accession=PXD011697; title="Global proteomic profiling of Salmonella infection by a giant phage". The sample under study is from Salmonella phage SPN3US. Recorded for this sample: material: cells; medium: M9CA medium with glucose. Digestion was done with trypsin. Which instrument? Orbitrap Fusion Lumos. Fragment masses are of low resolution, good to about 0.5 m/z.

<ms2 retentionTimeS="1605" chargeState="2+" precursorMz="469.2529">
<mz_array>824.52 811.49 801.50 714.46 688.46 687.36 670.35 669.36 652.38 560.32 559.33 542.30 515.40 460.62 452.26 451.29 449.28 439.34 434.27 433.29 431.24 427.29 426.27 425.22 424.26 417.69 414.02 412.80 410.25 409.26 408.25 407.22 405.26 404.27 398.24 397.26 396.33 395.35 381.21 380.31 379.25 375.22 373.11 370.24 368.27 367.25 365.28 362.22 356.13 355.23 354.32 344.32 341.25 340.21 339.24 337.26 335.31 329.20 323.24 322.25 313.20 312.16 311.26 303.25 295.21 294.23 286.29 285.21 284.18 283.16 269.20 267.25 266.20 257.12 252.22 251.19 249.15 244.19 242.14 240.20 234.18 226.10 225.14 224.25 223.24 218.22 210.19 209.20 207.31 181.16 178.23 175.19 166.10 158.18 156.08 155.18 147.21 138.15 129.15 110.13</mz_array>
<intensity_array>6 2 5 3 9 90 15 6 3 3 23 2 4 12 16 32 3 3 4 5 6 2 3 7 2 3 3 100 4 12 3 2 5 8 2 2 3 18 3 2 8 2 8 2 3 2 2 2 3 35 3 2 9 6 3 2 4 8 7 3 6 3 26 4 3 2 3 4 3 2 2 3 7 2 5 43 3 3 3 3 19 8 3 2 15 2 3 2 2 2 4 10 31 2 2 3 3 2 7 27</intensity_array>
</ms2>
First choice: IHQQQQR
How sure: high
Modified residues: none
Elemental formula: C38H64N16O12
Monoisotopic mass: 936.4890 Da
Precursor mass error: +2.4 ppm
Explained intensity: 47%
Cleavages seen: 6 of 6
Order taken from the database: none
Annotated peaks: immonium H at 110.13 | y1+ at 175.19 | a2+ at 223.24 | b2-NH3+ at 234.18 | b2+ at 251.19 | y2-H2O+ at 285.21 | y2+ at 303.25 | b3-NH3+ at 362.22 | b3+ at 379.25 | b3+ 13C at 380.31 | y6++ at 412.80 | y3+ at 431.24 | y4-NH3+ at 542.30 | y4+ at 559.33 | y4+ 13C at 560.32 | y5-NH3+ at 670.35 | y5+ at 687.36 | y5+ 13C at 688.46 | y6+ at 824.52